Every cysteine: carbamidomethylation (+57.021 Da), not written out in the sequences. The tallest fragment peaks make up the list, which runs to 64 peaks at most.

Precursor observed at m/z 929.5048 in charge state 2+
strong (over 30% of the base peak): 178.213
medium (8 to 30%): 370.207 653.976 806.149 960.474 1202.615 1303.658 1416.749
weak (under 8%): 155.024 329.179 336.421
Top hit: AKEILTK[+114.0429]ESNVQEVR (90%)
Mods: a diglycine remnant of ubiquitin on K7; Formula: C78H136N24O28; Precursor error: -0.3 ppm; Matched intensity: 37%; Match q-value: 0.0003; Measured neutral mass: 1856.995 Da; Order not shown by the fragments: A1-E3, E8-R15
Interpreted peaks: 1303.66 -> y10; 1416.75 -> y11; 1202.62 -> y9; 960.47 -> y8; 329.18 -> b3

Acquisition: Organism: Homo sapiens. Sample details: strain: HEK293T; material: cells; genotype: mysterin RING finger mutant (H4014N) overexpression; extract: K-ε-GG ubiquitin remnant peptide enrichment. Enzyme used for proteolysis: trypsin. Data were collected with HCD fragmentation on Orbitrap Fusion Lumos.